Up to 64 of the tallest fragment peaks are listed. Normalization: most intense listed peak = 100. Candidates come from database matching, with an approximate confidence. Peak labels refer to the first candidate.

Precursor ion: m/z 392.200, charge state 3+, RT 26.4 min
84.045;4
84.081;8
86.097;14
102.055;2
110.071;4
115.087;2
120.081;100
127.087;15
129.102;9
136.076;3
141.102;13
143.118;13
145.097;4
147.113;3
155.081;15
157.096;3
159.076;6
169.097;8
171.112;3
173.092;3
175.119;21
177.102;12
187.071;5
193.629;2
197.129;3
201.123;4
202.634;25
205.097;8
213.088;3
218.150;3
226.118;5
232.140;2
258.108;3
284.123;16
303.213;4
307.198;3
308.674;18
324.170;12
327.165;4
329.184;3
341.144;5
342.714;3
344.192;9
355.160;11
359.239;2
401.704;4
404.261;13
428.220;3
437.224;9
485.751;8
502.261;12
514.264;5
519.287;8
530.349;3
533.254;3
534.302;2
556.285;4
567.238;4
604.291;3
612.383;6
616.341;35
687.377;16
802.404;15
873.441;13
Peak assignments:
immonium K-NH3 84.081
immonium F 120.081
int GP-CO 127.087
int PA-CO 141.102
int GP 155.081
int AD-CO 159.076
int PA 169.097
y1 175.119
a2 177.102
int AD 187.071
y3-H2O(2+) 193.629
y3(2+) 202.634
b2 205.097
int PD 213.088
int GPA 226.118
int ADA 258.108
int PAD 284.123
y2 303.213
y5(2+) 308.674
y9(3+) 324.170
int GPAD 341.144
y6(2+) 344.192
int PADA 355.160
y7(2+) 401.704
y3 404.261
y8-H2O(2+) 428.220
y8(2+) 437.224
y9(2+) 485.751
y4-NH3 502.261
y10(2+) 514.264
y4 519.287
int PADAPD 567.238
y5 616.341
y6 687.377
y7 802.404
y8 873.441
Possible sequences:
1. FGPADAPDTKR, probability 0.99
Explained intensity: 80%; Bond coverage: 10 of 10; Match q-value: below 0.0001; Species: Amycolatopsis mediterranei; Observed mass: 1173.578 Da

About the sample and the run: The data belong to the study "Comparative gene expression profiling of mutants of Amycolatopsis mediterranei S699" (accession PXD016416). Organism: Amycolatopsis mediterranei S699. Sample conditions: material: cells. Proteins were digested with trypsin. Analysis was carried out on Q Exactive.